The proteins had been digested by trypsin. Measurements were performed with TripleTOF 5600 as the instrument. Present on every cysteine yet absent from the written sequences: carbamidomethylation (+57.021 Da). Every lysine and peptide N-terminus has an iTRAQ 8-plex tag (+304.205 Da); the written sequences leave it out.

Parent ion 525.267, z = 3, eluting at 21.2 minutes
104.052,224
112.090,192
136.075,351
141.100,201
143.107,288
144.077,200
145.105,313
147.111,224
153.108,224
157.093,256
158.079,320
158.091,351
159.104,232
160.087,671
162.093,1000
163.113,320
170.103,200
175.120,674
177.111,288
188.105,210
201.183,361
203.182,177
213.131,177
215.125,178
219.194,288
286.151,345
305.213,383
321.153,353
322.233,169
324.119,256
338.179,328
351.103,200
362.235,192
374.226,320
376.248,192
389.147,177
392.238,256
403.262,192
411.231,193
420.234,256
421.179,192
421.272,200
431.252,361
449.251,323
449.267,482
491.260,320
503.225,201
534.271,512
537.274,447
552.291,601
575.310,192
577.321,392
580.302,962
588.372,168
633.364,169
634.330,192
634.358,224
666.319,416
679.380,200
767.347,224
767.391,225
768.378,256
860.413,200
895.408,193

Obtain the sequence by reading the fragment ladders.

The precursor's neutral mass is 1572.779 Da, given m/z 525.267 and charge 3+.

y series | from C-terminus | start H2O + H+ (19.018):
y1 175.120: +156.102 = R
y2 338.179: +163.059 = Y
y4 537.274: +199.095 = a gap that could be A + Q
y5 666.319: +129.045 = E
Final y -> MH+: 907.47 = a gap, not read here

From the N-terminus, the b series, with one proton (1.007) as its origin:
b1 392.238: +391.231 = S with the terminal +304.21
b2 449.267: +57.029 = G
b3 580.302: +131.035 = M
b4 679.380: +99.078 = V

From b 679.380, y 666.319 and the neutral mass: 229.09 = a gap that could be Q + T

That gives SGMV[229.09 Da]E[199.095 Da]YR; these steps do not settle the rest.

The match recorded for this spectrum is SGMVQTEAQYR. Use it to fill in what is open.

- QT: calculated 229.106, observed 229.09
- AQ: calculated 199.096, observed 199.095
Peptide mass: 1572.787 Da (calculated).

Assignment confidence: 0.99
Assignments:
  104.052 Imm-M
  136.075 Imm-Y
  158.091 y1-NH3
  175.120 y1
  305.213 tag ion
  321.153 y2-NH3
  338.179 y2
  392.238 b1
  421.272 a2
  431.252 b2-H2O
  449.267 b2
  537.274 y4
  580.302 b3
  666.319 y5
  679.380 b4